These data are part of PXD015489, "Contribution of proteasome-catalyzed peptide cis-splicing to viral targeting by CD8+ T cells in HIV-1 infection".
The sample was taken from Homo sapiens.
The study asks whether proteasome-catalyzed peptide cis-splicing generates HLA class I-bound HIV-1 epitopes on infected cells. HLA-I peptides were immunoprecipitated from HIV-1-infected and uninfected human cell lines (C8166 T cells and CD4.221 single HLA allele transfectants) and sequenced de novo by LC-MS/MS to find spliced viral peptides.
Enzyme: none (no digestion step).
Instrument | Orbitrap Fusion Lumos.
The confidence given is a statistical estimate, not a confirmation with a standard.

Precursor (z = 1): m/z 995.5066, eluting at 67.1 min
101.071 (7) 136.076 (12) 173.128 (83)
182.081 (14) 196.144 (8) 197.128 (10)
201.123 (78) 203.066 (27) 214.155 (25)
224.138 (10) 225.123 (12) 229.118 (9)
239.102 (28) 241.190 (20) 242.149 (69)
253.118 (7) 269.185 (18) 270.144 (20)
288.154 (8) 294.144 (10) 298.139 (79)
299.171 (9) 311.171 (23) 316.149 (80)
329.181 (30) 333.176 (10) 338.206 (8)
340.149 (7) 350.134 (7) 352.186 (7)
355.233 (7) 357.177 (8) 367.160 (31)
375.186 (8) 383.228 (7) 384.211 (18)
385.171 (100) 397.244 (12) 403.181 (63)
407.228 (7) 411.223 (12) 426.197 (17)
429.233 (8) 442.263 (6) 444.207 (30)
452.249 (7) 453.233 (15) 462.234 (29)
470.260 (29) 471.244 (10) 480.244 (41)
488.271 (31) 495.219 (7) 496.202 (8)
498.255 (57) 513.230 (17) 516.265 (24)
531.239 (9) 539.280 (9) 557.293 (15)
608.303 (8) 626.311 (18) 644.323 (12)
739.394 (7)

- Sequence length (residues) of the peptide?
  9 residues in total.

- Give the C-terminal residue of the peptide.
  Tyrosine, symbol Y.

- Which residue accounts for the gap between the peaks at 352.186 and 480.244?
  The separation is 128.058, consistent with glutamine (Q) at residue mass 128.059.

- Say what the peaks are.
  182.08 y1, 239.10 y2, 352.19 y3, 480.24 y4, 201.12 b2, 316.15 b3, 403.18 b4, 516.27 b5, 644.32 b6, 462.23 y4-18, 385.17 b4-18, 498.26 b5-18, 626.31 b6-18, 739.39 b7-18, 173.13 a2, 288.15 a3, 375.19 a4, 488.27 a5, 203.07 DS internal, 214.16 LQ-28 internal, 229.12 ID internal, 242.15 LQ internal, 299.17 QLG internal, 311.17 SLQ-18 internal, 329.18 SLQ internal, 355.23 LQL internal, 429.23 IDSL internal, 442.26 SLQL internal, 444.21 DSLQ internal, 101.07 imm(Q), 136.08 imm(Y)

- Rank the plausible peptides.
  SIDSLQLGY [almost certain]

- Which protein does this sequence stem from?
  Carnitine O-palmitoyltransferase 1, liver isoform (CPT1A, P50416), residues 490 to 498.

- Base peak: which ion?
  The signal at m/z 385.171 corresponds to b4-18, namely the first 4 residues (SIDS), charge 1+ after loss of water.

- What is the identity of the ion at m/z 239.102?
  m/z: 239.102 | Ion: y2 | Description: the last 2 residues (GY), charge 1+